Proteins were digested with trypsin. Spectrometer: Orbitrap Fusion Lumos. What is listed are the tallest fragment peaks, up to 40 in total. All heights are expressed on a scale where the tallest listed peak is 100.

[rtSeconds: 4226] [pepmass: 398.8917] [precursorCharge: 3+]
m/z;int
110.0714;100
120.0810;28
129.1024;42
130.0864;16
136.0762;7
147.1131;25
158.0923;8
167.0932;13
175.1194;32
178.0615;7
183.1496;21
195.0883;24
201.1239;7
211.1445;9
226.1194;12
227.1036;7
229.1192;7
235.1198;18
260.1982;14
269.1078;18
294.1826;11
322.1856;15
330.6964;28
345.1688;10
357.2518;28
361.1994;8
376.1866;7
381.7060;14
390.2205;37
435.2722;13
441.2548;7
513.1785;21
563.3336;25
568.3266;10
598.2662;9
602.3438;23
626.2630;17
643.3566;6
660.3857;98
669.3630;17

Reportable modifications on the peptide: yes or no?
No modification to report.

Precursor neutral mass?
Taking the proton mass 1.00728 off the m/z and then multiplying by 3 gives 1193.653 Da.

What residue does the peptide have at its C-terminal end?
Residue: lysine (K).

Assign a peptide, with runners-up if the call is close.
MHEDILVPLK 0.99

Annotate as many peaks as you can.
147.1131 [y1]; 260.1982 [y2]; 357.2518 [y3]; 269.1078 [b2]; 513.1785 [b4]; 626.2630 [b5]; 129.1024 [y1-H2O]; 130.0864 [y1-NH3]; 598.2662 [a5]; 110.0714 [imm(H)]

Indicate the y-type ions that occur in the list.
y1, y2 and y3.

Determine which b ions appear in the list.
b2, b4 and b5.

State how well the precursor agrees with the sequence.
With a calculated m/z of 398.8899, the error comes to +4.5 ppm.